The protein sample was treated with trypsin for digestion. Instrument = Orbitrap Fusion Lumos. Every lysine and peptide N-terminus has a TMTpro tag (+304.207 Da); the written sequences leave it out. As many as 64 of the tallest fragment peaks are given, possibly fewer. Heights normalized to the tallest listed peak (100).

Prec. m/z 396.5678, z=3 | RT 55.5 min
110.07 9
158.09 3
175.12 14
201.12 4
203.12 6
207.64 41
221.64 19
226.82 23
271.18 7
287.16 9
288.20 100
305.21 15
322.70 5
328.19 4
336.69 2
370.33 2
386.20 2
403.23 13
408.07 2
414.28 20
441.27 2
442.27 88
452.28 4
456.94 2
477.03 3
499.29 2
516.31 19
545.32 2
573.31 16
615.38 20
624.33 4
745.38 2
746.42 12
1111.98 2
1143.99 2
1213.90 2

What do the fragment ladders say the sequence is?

A precursor at m/z 396.5678 with charge 3+ means a neutral mass of 1186.682 Da.

y series read C-terminus first; origin at water plus a proton (19.018):
y1 175.12: +156.10 = R
y2 288.20: +113.08 = L/I
y3 403.23: +115.03 = D
y4 516.31: +113.08 = L/I
y5 615.38: +99.07 = V
y6 746.42: +131.04 = M
Spacing between the final y ion and MH+: 441.27 = H with the terminal +304.21

b ladder, read from the N-terminal end, beginning with a proton (1.007):
b1 442.27: +441.26 = H with the terminal +304.21
b2 573.31: +131.04 = M

Match: HMVIDLR, calculated mass 1186.682 Da. Note that the steps do not separate L from I.

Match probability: 99%
Peaks accounted for: 110.07 [imm(H)] | 158.09 [y1-NH3] | 175.12 [y1] | 221.64 [b1^2+] | 271.18 [y2-NH3] | 287.16 [b2^2+] | 288.20 [y2] | 305.21 [intact tag] | 328.19 [internal VID] | 336.69 [b3^2+] | 386.20 [y3-NH3] | 403.23 [y3] | 414.28 [a1] | 441.27 [internal VIDL] | 442.27 [b1] | 499.29 [y4-NH3] | 516.31 [y4] | 545.32 [a2] | 573.31 [b2] | 615.38 [y5] | 746.42 [y6]